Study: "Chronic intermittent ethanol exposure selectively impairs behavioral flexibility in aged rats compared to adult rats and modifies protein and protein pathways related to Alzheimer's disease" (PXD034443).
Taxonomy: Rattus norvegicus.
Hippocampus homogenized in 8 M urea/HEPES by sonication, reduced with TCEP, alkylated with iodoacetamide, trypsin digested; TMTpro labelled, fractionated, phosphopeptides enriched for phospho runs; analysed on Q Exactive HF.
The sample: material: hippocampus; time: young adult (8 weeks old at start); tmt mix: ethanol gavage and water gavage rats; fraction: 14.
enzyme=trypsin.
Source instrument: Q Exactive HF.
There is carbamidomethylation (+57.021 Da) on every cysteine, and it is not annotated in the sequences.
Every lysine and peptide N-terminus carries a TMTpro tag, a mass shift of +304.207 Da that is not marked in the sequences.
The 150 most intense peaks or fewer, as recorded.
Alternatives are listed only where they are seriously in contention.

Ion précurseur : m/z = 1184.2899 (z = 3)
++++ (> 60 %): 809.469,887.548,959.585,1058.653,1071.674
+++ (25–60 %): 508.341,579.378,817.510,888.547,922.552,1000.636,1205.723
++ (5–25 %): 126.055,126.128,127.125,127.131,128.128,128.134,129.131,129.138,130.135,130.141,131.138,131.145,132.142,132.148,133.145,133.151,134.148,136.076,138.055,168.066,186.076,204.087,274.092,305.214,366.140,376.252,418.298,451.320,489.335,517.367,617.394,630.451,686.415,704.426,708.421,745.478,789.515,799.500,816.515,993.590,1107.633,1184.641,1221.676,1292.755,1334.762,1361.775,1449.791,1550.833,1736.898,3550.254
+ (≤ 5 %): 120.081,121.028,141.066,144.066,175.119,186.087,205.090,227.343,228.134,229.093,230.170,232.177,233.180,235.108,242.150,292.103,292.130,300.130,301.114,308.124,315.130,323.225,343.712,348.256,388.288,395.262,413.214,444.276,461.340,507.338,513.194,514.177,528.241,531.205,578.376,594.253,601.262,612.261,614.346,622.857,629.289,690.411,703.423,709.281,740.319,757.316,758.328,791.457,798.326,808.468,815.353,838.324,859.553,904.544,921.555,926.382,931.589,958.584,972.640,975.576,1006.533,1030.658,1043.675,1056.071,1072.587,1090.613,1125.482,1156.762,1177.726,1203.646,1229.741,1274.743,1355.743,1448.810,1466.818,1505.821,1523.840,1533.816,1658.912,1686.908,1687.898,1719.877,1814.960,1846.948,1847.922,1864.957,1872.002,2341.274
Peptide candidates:
* ALQSLAAVFSSSGYQGETDLNNAITEAGK (99%)
Monoisotopic mass: 3549.8448 Da
Precursor mass error: +0.9 ppm
Share of listed intensity explained: 67%
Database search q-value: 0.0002
Neutral mass: 3549.848 Da
Peak assignments: 120.081 = immonium F, 126.128 = reporter ion, 127.125 = reporter ion, 127.131 = reporter ion, 128.128 = reporter ion, 128.134 = reporter ion, 129.131 = reporter ion, 129.138 = reporter ion, 130.135 = reporter ion, 130.141 = reporter ion, 131.138 = reporter ion, 131.145 = reporter ion, 132.142 = reporter ion, 132.148 = reporter ion, 133.145 = reporter ion, 133.151 = reporter ion, 134.148 = reporter ion, 136.076 = immonium Y, 186.087 = internal QG, 228.134 = internal LN, 229.093 = internal NN, 235.108 = internal FS, 242.150 = internal LQ, 292.130 = internal YQ, 300.130 = internal NNA, 305.214 = tag ion, 308.124 = internal SGY, 315.130 = internal QGE, 348.256 = a1, 376.252 = b1, 413.214 = internal LNNA, 451.320 = y1, 461.340 = a2, 489.335 = b2, 508.341 = y2, 579.378 = y3, 617.394 = b3, 686.415 = b4-H2O, 690.411 = y4-H2O, 704.426 = b4, 708.421 = y4, 789.515 = a5, 791.457 = y5-H2O, 799.500 = b5-H2O, 809.469 = y5, 817.510 = b5, 904.544 = y6-H2O, 922.552 = y6, 931.589 = a7, 959.585 = b7, 975.576 = y7-H2O, 993.590 = y7, 1030.658 = a8, 1058.653 = b8, 1090.613 = y8-NH3, 1107.633 = y8, 1177.726 = a9, 1205.723 = b9, 1221.676 = y9, 1274.743 = b10-H2O, 1292.755 = b10, 1334.762 = y10, 1361.775 = b11-H2O, 1448.810 = b12-H2O, 1449.791 = y11, 1466.818 = b12, 1505.821 = b13-H2O, 1523.840 = b13, 1533.816 = y12-NH3, 1550.833 = y12, 1658.912 = a14, 1686.908 = b14, 1687.898 = b14 13C, 1719.877 = y14-NH3, 1736.898 = y14, 1814.960 = b15, 1846.948 = y15-H2O, 1847.922 = y15-NH3, 1864.957 = y15